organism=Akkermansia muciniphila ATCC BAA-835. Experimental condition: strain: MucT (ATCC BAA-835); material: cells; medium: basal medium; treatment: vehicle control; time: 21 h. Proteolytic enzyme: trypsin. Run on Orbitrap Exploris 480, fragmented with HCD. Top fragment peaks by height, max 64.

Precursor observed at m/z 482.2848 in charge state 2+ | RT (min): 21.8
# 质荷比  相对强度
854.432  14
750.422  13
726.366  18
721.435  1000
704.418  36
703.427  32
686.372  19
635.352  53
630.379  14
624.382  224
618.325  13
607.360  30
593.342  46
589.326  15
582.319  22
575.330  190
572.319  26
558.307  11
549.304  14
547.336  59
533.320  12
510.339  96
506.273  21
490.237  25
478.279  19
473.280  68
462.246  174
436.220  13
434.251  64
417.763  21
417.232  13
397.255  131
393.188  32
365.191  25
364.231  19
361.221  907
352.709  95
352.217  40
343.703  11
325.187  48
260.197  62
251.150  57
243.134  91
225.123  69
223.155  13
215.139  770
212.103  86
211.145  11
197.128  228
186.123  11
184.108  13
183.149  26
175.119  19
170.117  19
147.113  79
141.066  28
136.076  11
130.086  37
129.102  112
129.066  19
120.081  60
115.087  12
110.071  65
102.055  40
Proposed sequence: ELPNLHLK, almost certain, 99%
PTMs: none
Calculated monoisotopic mass: 962.5549 Da
Explained intensity: 82%
Backbone bonds with an ion: 7 of 7
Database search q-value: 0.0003
Source protein: Diaminopimelate decarboxylase (lysA, B2UQ22)
Protein positions: 188-195
Organism: Akkermansia muciniphila
Measured neutral mass: 962.555 Da
Order taken from the database: none
Fragment annotation: y_1 (147.113); y_2 (260.197); y_3 (397.255); y_4 (510.339); y_5 (624.382); y_6 (721.435); y_6++ (361.221); y_7++ (417.763); b_2 (243.134); y_1-H2O (129.102); y_1-NH3 (130.086); y_5-NH3 (607.360); y_6-NH3++ (352.709); b_2-H2O (225.123); b_4-H2O (436.220); b_5-H2O (549.304); a_1 (102.055); a_2 (215.139); p-H2O++ (473.280); internal-LP-CO (183.149); internal-PN-CO (184.108); internal-LP (211.145); internal-PN (212.103); internal-LH-CO (223.155); internal-LH (251.150); internal-LPN (325.187); internal-LHL (364.231); internal-NLH (365.191); internal-PNLH (462.246); internal-NLHL (478.279); internal-PNLHL (575.330); immonium H (110.071)